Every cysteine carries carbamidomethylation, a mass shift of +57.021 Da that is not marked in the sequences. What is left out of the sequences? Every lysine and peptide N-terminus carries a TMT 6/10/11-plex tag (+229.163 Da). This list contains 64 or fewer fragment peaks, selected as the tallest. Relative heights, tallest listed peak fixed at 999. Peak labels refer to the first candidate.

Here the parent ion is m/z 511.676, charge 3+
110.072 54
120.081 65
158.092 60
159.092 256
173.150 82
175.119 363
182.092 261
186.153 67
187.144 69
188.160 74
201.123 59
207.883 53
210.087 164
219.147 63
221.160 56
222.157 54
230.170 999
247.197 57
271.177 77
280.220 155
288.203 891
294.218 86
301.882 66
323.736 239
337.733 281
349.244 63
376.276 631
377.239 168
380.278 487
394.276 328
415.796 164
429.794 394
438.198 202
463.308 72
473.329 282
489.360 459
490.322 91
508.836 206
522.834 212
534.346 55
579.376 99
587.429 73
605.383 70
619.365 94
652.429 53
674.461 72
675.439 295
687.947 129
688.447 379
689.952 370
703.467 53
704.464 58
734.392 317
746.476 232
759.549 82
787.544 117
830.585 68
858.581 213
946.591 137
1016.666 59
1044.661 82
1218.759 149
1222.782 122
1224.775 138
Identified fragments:
376.276  y1 +K
489.360  y2 +L
675.439  y3 +W
746.476  y4 +A
946.591  y6 +SL
587.429  b1 +K
294.218  b1^2
674.461  b2 +S
337.733  b2^2
787.544  b3 +L
394.276  b3^2
858.581  b4 +A
429.794  b4^2
1044.661  b5 +W
522.834  b5^2
579.376  b6^2 +L
759.549  a3
830.585  a4
1016.666  a5
159.092  Imm-W
230.170  tag ion
What it could be: {"KSLAWLK": 0.99}
Calculated monoisotopic mass: 1532.0059 Da; Share of listed intensity explained: 43%; Backbone bonds with an ion: 6 of 6; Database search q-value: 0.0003; Precursor neutral mass: 1532.006 Da; Stretches of unproven order: none

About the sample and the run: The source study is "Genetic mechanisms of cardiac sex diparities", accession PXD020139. The sample comes from Mus musculus. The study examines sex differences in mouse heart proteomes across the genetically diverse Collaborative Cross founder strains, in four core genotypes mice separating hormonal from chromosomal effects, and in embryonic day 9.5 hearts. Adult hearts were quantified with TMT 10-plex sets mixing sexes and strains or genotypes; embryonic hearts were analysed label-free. Hearts lysed with or without subcellular fractionation, reduced (TCEP), alkylated (CAM), methanol/chloroform precipitated, trypsin digested, TMT 10-plex labelled (adult) or label-free (e9.5), StageTip or high-pH reversed-phase fractionated into 10 fractions, LC-MS/MS on Q Exactive HF. Sample conditions: material: heart; mixed conditions: sexes and strains or genotypes in one TMT set; fraction: 3. Digest: trypsin. The fragmentation method was HCD, and the measurements were made on Q Exactive HF.